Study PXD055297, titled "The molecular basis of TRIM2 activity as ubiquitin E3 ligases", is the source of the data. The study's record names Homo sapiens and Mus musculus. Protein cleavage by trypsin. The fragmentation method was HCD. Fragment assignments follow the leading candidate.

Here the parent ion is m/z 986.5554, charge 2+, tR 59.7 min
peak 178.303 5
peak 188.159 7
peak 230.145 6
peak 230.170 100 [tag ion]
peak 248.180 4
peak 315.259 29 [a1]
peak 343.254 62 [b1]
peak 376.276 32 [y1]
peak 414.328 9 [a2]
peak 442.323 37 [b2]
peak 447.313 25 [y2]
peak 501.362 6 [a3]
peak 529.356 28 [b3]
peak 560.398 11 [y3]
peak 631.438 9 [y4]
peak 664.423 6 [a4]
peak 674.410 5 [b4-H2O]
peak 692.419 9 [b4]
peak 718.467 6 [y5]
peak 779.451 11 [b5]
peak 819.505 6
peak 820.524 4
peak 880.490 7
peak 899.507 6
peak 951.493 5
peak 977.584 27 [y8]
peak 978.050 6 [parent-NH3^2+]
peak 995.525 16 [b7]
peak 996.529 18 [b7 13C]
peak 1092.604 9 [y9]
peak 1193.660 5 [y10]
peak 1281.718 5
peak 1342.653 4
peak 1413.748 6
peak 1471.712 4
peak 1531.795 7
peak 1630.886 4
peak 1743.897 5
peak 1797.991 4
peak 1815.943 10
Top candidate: [TMT6plex]-LVSYSTN[Deamidated]GTTSALAK[TMT6plex]
Posterior probability: 0.99
Mods: a TMT 6/10/11-plex tag on the N-terminus, deamidation on N7 and a TMT 6/10/11-plex tag on K15; Precursor error: +1.6 ppm; Explained intensity: 82%; Cleavages seen: 12 of 14; Protein: NAD(+) hydrolase SARM1 (Sarm1, Q6PDS3); Position in protein: 377-391; Species: Mus musculus